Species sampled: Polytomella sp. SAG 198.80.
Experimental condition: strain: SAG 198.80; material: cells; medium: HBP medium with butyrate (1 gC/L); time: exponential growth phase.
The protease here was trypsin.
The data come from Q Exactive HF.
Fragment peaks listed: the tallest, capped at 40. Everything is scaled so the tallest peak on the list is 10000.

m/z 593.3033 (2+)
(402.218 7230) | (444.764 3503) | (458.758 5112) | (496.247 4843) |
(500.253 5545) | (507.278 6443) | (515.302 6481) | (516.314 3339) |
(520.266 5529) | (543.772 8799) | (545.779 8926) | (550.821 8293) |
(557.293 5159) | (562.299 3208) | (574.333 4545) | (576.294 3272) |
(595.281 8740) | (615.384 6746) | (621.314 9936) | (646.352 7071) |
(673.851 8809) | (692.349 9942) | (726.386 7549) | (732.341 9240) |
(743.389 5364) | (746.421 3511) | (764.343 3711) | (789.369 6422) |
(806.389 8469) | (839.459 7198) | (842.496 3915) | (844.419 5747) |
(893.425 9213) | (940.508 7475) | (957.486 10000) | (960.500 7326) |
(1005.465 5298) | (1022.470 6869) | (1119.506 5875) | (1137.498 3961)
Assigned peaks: y5+ = 557.293, y7+ = 743.389, y9+ = 957.486, y10++ = 543.772
Proposed sequence: VEDVSVPSEPK - 90%
Modified residues: none
Formula: C51H84N12O20
Precursor error: -0.4 ppm
Cleavages seen: 4 of 10
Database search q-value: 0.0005
Protein match: THO complex subunit 2 N-terminal domain-containing protein (PPAR00522_LOCUS4678, A0A7S0UST2)
Residues the ladder does not order: D3-V4, S5-V6, P7-K11